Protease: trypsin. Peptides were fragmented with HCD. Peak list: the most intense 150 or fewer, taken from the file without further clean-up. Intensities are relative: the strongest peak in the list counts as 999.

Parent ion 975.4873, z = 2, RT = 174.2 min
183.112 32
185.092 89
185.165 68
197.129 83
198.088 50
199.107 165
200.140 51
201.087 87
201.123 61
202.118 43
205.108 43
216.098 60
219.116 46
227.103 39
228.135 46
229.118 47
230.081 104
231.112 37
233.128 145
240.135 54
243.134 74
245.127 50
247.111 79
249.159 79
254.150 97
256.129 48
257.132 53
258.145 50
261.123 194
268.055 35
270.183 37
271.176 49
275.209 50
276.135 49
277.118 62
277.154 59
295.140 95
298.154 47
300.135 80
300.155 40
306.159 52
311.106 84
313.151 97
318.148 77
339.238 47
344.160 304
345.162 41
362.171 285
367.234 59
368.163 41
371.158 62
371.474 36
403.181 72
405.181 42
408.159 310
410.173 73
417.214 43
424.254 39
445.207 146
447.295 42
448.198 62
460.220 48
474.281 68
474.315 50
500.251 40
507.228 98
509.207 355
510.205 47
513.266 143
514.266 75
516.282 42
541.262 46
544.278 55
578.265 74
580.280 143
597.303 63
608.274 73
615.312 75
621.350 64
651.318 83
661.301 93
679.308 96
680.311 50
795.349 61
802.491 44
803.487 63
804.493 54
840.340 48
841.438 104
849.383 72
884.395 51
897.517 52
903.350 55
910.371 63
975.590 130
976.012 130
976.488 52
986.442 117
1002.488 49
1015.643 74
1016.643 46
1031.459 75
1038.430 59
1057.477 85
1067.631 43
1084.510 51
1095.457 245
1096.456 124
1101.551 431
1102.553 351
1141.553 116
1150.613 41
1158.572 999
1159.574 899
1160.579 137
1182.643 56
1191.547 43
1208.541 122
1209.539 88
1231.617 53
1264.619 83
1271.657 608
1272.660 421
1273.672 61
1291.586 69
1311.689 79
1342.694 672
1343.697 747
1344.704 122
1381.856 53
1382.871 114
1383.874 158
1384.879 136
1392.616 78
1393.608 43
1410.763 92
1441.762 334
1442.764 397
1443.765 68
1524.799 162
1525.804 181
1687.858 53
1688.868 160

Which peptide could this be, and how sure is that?
TPYM[Oxidation]VALGPYGYFWLR - 0.99

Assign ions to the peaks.
474.28 (y3+), 621.35 (y4+), 841.44 (y6+), 1101.55 (y8+), 1158.57 (y9+), 1271.66 (y10+), 1342.69 (y11+), 1441.76 (y12+), 199.11 (b2+), 362.17 (b3+), 509.21 (b4+), 608.27 (b5+), 679.31 (b6+), 271.18 (y2-NH3+), 1141.55 (y9-NH3+), 1524.80 (y13-CH4SO+), 1687.86 (y14-CH4SO+), 344.16 (b3-H2O+), 445.21 (b4-CH4SO+), 544.28 (b5-CH4SO+), 615.31 (b6-CH4SO+), 661.30 (b6-H2O+), 1102.55 (b11-CH4SO+), 580.28 (a5+), 651.32 (a6+), 318.15 (internal M[Oxidation]VA), 368.16 (internal GYF), 408.16 (internal PYM[Oxidation]), 410.17 (internal YM[Oxidation]V), 507.23 (internal PYM[Oxidation]V), 578.27 (internal PYM[Oxidation]VA), 345.16 (b3-H2O+ isotope), 680.31 (b6+ isotope), 1159.57 (y9+ isotope), 1160.58 (y9+ 2nd isotope), 1272.66 (y10+ isotope), 1273.67 (y10+ 2nd isotope), 1343.70 (y11+ isotope), 1344.70 (y11+ 2nd isotope), 1442.76 (y12+ isotope), 1443.77 (y12+ 2nd isotope), 1525.80 (y13-CH4SO+ isotope)
Looks chimeric with: YFHSM[Oxidation]LDQGIYLAPSQFEAM[Oxidation]FTSFAHTDEDLEK/4 at m/z 975.94, with 448.20 (b3+), 795.35 (b6+), 849.38 (y7+), 910.37 (b7+), 986.44 (y8+), 1038.43 (b8+), 1057.48 (y9+), 1095.46 (b9+), 1208.54 (b10+), 1291.59 (y11+)